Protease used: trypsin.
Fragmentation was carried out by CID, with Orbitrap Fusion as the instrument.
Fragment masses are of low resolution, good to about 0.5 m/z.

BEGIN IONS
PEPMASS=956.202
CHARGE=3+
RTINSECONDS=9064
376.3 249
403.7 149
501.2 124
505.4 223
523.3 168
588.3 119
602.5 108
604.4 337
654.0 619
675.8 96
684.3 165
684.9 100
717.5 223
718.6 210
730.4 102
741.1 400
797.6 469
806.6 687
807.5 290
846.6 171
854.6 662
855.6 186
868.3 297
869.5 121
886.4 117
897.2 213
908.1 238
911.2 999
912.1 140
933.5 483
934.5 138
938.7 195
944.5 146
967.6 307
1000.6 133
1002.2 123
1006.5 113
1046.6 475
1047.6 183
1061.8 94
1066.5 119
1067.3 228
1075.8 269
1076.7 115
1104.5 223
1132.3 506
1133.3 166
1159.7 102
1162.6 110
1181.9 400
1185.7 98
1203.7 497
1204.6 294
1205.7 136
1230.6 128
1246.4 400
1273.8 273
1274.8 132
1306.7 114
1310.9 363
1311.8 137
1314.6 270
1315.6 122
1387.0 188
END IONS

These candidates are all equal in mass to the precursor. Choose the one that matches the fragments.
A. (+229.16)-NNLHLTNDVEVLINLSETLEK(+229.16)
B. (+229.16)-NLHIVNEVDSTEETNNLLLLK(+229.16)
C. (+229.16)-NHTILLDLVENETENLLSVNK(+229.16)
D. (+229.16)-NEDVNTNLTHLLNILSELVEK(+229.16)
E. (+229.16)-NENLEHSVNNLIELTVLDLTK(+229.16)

Best fit: D
How many b and y ions does each candidate match? 5 for A, 10 for B, 2 for C, 23 for D and 3 for E.

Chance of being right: 99%
Identified fragments:
mz,ion
911.2,b(14)++
854.6,b(13)++
1132.3,b(18)++
933.5,y(6)
1046.6,y(7)
797.6,b(12)++
1246.4,b(20)++
741.1,b(11)++
1181.9,b(19)++
604.4,y(3)
967.6,b(15)++
1273.8,y(9)
1075.8,b(17)++
376.3,y(1)
505.4,y(2)
717.5,y(4)
1387.0,y(10)
1047.6,y(7) iso1
846.6,y(5)
684.3,b(10)++
934.5,y(6) iso1
1274.8,y(9) iso1
1230.6,b(9)
1002.2,b(16)-H2O++
588.3,b(3)
1159.7,y(8)